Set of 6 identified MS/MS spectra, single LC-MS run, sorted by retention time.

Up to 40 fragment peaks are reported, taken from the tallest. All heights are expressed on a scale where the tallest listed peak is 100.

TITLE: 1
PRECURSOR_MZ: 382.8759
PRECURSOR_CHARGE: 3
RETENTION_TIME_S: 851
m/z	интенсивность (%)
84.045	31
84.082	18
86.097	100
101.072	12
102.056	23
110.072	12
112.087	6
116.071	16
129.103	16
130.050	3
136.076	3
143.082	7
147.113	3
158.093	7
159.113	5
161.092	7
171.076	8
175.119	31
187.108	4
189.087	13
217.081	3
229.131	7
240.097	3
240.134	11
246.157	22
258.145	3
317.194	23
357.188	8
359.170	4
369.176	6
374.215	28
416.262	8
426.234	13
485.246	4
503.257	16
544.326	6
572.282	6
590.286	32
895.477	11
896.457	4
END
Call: EKSVLSEQAR
P(correct): 99%
Calculated mass: 1145.6041 Da
Matched intensity: 74%
Bond coverage: 6 of 9
Protein's organism: Paracoccus denitrificans
Observed mass: 1145.606 Da
Order not fixed by the main ion series: E1-K2, S3-L5
Marked peaks: Imm-E-H2O at 84.045, Imm-K-NH3 at 84.082, Imm-L/I at 86.097, Imm-Q at 101.072, a1 at 102.056, Imm-R-NH3 at 112.087, y1-NH3 at 158.093, internal-SV-CO at 159.113, y1 at 175.119, internal-SV at 187.108, internal-SE-CO at 189.087, internal-SE at 217.081, y2-NH3 at 229.131, b2-H2O at 240.134, y2 at 246.157, b2 at 258.145, y3-NH3 at 357.188, y3 at 374.215, b4-H2O at 426.234, y4-H2O at 485.246, y4 at 503.257, y5-H2O at 572.282, y5 at 590.286

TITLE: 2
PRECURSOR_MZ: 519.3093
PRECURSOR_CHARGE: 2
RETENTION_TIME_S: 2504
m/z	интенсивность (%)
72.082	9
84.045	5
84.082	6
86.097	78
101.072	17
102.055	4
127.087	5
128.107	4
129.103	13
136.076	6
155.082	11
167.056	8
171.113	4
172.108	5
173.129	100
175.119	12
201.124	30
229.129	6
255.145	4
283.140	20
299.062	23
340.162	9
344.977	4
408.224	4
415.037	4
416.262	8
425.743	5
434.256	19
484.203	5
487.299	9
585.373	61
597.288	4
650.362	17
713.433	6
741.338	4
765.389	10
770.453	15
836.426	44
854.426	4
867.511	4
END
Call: LGPGQPVTLR
P(correct): 99%
Calculated mass: 1036.6029 Da
Matched intensity: 43%
Bond coverage: 5 of 9
Protein's organism: Paracoccus denitrificans
Observed mass: 1036.604 Da
Order not fixed by the main ion series: L1-G2, P6-L9
Marked peaks: Imm-V at 72.082, Imm-Q-NH3 at 84.045, Imm-L/I at 86.097, Imm-Q at 101.072, b2 at 171.113, y1 at 175.119, internal-PGQ at 283.140, internal-GPGQ at 340.162, y8-NH3(2+) at 425.743, y8(2+) at 434.256, y5 at 585.373, y6 at 713.433, y7 at 770.453, y8 at 867.511
Further peaks fit a co-eluting peptide: TVADYAGALR, charge 2, m/z 518.77; its peaks: b2 at 201.124, y4 at 416.262, y5 at 487.299, y6 at 650.362, y7 at 765.389, y8 at 836.426

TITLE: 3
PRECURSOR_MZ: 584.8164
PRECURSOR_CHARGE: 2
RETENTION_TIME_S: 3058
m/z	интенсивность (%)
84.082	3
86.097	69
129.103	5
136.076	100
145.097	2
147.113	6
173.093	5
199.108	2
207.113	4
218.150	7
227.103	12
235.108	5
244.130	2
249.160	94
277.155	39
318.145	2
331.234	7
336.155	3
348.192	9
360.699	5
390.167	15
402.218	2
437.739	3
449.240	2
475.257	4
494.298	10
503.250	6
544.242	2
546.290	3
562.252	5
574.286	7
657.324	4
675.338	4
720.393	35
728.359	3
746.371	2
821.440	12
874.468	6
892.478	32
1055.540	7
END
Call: LYATPEYLAK
P(correct): 99%
Calculated mass: 1167.6176 Da
Matched intensity: 97%
Bond coverage: 9 of 9
Protein's organism: Paracoccus denitrificans
Observed mass: 1167.618 Da
Order not fixed by the main ion series: none
Marked peaks: Imm-K-NH3 at 84.082, Imm-L/I at 86.097, y1-H2O at 129.103, Imm-Y at 136.076, internal-AT-CO at 145.097, y1 at 147.113, internal-AT at 173.093, internal-TP at 199.108, internal-YA-CO at 207.113, y2 at 218.150, internal-PE at 227.103, internal-YA at 235.108, a2 at 249.160, b2 at 277.155, internal-YAT-H2O at 318.145, y3 at 331.234, internal-YAT at 336.155, b3 at 348.192, y6(2+) at 360.699, internal-PEY at 390.167, y7-H2O(2+) at 402.218, y8-H2O(2+) at 437.739, b4 at 449.240, y4 at 494.298, internal-PEYL at 503.250, b5 at 546.290, internal-PEYLA at 574.286, b6-H2O at 657.324, b6 at 675.338, y6 at 720.393, y7 at 821.440, y8-H2O at 874.468, y8 at 892.478, y9 at 1055.540

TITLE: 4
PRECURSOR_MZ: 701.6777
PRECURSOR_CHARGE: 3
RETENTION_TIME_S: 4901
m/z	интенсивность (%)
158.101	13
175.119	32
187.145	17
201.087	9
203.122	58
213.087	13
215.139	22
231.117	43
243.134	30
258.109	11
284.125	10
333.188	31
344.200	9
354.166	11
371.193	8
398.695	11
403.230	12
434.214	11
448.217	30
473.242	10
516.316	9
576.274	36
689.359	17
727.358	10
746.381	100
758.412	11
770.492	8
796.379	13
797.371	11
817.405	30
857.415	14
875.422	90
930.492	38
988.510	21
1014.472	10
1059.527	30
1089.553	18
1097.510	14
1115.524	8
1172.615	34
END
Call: QELLDQSAETLEGLQDSAR
P(correct): 99%
Calculated mass: 2102.0128 Da
Matched intensity: 62%
Bond coverage: 12 of 18
Protein's organism: Paracoccus denitrificans
Observed mass: 2102.011 Da
Order not fixed by the main ion series: Q1-E2, L4-Q6, S7-E9, S17-A18
Marked peaks: y1 at 175.119, internal-TL-CO at 187.145, internal-AE at 201.087, internal-TL at 215.139, internal-EL at 243.134, b2 at 258.109, y3 at 333.188, b3-NH3 at 354.166, b3 at 371.193, y4 at 448.217, y5 at 576.274, y6 at 689.359, b6 at 727.358, y7 at 746.381, b7-H2O at 796.379, b7-NH3 at 797.371, y8-H2O at 857.415, y8 at 875.422, y9 at 988.510, b9 at 1014.472, y10 at 1089.553, b10-H2O at 1097.510, b10 at 1115.524

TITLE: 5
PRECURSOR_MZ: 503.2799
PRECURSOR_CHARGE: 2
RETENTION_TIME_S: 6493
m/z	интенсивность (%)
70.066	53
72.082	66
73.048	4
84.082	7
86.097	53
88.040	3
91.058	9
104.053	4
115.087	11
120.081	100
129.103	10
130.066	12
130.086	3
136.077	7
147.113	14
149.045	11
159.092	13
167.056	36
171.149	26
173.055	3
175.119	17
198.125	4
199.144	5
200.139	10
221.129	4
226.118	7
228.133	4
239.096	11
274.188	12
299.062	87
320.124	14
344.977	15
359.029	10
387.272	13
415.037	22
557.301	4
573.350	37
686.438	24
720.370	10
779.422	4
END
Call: DGFLWLVR
P(correct): 99%
Calculated mass: 1004.5444 Da
Matched intensity: 47%
Bond coverage: 6 of 7
Protein's organism: Paracoccus denitrificans
Observed mass: 1004.545 Da
Order not fixed by the main ion series: D1-G2
Marked peaks: Imm-V at 72.082, Imm-L/I at 86.097, a1 at 88.040, Imm-F at 120.081, Imm-W at 159.092, b2 at 173.055, y1 at 175.119, y2 at 274.188, b3 at 320.124, y3 at 387.272, y4 at 573.350, y5 at 686.438

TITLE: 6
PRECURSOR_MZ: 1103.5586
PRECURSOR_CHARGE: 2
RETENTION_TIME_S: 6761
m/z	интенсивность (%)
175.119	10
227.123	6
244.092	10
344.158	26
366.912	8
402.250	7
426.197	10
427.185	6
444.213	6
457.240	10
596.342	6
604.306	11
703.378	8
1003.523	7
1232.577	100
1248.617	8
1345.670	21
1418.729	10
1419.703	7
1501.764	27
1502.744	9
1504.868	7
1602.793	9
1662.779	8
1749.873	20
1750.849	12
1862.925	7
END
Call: NTQIFTGVIPALMTPC(+57.02)TADR
P(correct): 90%
Calculated mass: 2205.0922 Da
Matched intensity: 66%
Bond coverage: 7 of 19
Protein's organism: Paracoccus denitrificans
Observed mass: 2205.103 Da
Order not fixed by the main ion series: N1-Q3, G7-V8, P10-D19
Marked peaks: y1 at 175.119, b3 at 344.158, y4-H2O at 444.213, b4 at 457.240, b5 at 604.306, y11 at 1232.577, y12 at 1345.670, y14 at 1501.764, y15 at 1602.793, y16 at 1749.873, y17 at 1862.925

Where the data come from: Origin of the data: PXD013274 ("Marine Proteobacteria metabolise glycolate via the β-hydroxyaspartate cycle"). Source species: Paracoccus denitrificans PD1222. The study asks how marine Proteobacteria assimilate glyoxylate derived from glycolate, and proposes the β-hydroxyaspartate cycle. The proteome of Paracoccus denitrificans grown on glycolate was compared with growth on succinate, with four replicate cultures per carbon source. Conditions of this sample: strain: PD1222; material: cells; time: mid-exponential phase; extract: SDS lysate, tryptic peptides (SP3). Protease for the digest: trypsin. Instrument | Q Exactive.